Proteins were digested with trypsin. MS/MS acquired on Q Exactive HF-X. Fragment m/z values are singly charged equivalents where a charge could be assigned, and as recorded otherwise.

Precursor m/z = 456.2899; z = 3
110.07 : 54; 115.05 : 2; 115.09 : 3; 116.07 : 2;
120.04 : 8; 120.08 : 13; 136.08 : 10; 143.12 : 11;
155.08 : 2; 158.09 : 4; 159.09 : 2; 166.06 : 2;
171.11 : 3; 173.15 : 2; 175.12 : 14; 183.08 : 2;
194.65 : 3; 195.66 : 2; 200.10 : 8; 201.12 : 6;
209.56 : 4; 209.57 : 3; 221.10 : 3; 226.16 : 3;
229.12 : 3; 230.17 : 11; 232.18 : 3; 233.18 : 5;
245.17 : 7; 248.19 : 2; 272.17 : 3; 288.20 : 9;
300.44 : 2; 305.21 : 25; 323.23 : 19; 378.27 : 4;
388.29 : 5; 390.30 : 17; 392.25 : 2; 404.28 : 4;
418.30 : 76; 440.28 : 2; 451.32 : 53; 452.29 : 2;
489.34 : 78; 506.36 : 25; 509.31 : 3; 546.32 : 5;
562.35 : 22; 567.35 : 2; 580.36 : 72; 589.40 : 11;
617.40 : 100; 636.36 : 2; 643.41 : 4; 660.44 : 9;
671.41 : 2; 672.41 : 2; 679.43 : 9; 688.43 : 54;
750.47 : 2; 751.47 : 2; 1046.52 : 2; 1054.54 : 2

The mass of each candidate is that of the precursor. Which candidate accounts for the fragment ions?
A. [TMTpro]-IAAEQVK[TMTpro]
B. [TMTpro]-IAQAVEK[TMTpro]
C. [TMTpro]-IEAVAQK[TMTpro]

[TMTpro]-IAQAVEK[TMTpro] (B). Matched b and y fragment ions: 4 for A, 9 for B and 3 for C.

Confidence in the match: 0.95
Assignments: 451.32 is y1; 226.16 is y1^2+; 580.36 is y2; 679.43 is y3; 750.47 is y4; 418.30 is b1; 489.34 is b2; 617.40 is b3; 688.43 is b4; 562.35 is y2-18; 671.41 is b4-17; 390.30 is a1; 589.40 is a3; 660.44 is a4; 143.12 is internal-AV-28; 171.11 is internal-AV; 200.10 is internal-AQ; 201.12 is internal-VE-28; 229.12 is internal-VE; 305.21 is cleaved tag